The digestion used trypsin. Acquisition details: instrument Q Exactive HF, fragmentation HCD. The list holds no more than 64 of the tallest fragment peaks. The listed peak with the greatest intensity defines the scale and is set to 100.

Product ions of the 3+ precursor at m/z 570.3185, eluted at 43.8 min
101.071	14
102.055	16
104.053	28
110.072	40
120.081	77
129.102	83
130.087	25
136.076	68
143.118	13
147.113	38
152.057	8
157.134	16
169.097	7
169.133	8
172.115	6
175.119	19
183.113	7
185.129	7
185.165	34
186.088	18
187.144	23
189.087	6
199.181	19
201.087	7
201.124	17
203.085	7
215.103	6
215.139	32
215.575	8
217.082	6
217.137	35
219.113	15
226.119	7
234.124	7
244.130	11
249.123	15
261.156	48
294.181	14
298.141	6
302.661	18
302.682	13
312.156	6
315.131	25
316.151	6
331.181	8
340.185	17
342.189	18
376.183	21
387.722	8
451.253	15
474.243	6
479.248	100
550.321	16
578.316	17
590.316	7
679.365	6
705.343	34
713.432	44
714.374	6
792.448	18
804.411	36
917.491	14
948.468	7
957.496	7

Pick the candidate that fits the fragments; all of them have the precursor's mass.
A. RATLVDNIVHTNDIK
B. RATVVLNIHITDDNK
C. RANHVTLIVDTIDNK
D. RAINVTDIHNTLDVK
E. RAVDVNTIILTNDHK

Answer: C

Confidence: secure, 99%
Ions assigned: 110.072 -> H immonium, 129.102 -> y1-H2O, 130.087 -> y1-NH3, 147.113 -> y1, 244.130 -> y2-NH3, 261.156 -> y2, 298.141 -> internal VDT-H2O, 316.151 -> internal VDT, 331.181 -> b6-H2O^2+, 340.185 -> b6^2+, 342.189 -> b3, 376.183 -> y3, 387.722 -> b7-H2O^2+, 451.253 -> a4, 479.248 -> b4, 550.321 -> a5, 578.316 -> b5, 590.316 -> y5, 679.365 -> b6, 705.343 -> y6, 792.448 -> b7, 804.411 -> y7, 917.491 -> y8